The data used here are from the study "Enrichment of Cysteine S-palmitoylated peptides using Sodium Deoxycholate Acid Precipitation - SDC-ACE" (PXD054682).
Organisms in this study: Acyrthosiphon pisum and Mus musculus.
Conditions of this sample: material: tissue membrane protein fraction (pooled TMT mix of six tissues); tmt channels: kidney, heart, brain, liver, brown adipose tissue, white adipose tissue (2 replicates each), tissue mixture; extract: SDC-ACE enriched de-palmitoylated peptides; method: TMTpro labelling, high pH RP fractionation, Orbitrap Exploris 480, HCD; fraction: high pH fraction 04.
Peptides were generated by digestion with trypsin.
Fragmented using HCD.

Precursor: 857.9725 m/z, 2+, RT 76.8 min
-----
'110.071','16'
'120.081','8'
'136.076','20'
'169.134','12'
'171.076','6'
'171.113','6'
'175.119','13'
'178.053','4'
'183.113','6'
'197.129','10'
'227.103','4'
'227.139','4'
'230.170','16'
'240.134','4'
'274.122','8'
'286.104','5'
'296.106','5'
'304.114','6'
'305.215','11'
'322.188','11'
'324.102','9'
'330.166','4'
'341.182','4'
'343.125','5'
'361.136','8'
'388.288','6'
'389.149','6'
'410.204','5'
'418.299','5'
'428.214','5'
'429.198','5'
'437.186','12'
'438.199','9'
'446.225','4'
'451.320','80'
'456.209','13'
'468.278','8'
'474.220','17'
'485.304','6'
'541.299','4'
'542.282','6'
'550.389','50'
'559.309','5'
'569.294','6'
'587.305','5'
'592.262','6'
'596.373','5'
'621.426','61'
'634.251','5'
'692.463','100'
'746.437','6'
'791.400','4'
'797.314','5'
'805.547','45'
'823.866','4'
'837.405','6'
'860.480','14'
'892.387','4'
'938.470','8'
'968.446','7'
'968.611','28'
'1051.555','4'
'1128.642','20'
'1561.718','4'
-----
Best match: LGSTDLC[Carbamidomethyl]YIAAVK[TMTpro]
ID confidence: 0.99
PTMs: carbamidomethylation on C7 and a TMTpro tag on K13
Precursor error: +0.5 ppm
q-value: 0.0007
Precursor neutral mass: 1713.930 Da
Order not fixed by the main ion series: L1-G2, S3-D5
What each peak is: 451.320 -> y1, 550.389 -> y2, 621.426 -> y3, 692.463 -> y4, 805.547 -> y5, 968.611 -> y6, 1128.642 -> y7, 171.113 -> b2, 474.220 -> b5, 587.305 -> b6, 240.134 -> b3-H2O, 341.182 -> b4-H2O, 456.209 -> b5-H2O, 569.294 -> b6-H2O, 892.387 -> b8-H2O, 446.225 -> a5, 559.309 -> a6, 274.122 -> int(LC[Carbamidomethyl]), 286.104 -> int(STD-H2O), 296.106 -> int(C[Carbamidomethyl]Y-CO), 304.114 -> int(STD), 324.102 -> int(C[Carbamidomethyl]Y), 330.166 -> int(TDL), 361.136 -> int(GSTD), 389.149 -> int(DLC[Carbamidomethyl]), 437.186 -> int(LC[Carbamidomethyl]Y), 136.076 -> imm Y, 305.215 -> whole tag